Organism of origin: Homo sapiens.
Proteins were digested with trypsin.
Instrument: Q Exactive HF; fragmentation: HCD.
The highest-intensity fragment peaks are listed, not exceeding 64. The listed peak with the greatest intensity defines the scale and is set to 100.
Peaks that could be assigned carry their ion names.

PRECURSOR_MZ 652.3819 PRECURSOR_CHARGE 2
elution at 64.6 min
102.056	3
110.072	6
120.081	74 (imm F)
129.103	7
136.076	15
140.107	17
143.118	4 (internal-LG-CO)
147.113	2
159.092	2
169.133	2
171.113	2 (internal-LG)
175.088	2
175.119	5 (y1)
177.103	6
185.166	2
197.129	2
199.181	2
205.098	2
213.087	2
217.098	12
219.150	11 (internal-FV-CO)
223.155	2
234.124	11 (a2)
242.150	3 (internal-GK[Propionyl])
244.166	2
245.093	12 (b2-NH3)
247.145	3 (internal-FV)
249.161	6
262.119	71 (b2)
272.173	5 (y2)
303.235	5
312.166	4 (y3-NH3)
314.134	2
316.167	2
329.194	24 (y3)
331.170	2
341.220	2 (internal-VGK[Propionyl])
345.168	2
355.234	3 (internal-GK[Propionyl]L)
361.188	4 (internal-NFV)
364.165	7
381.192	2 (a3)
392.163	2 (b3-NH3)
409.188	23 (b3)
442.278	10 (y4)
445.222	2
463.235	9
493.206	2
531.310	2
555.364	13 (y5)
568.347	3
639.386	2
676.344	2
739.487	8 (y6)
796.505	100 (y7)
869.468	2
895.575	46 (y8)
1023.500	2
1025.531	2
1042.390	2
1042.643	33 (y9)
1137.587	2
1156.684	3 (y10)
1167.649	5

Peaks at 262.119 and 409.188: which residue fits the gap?
Difference 147.069, in line with phenylalanine (F) (residue mass 147.068).

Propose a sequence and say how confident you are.
1) FNFVGK[Propionyl]LLGPR (probable)

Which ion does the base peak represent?
Identity of m/z 796.505: y7 - the last 7 residues (GKLLGPR), charge 1+.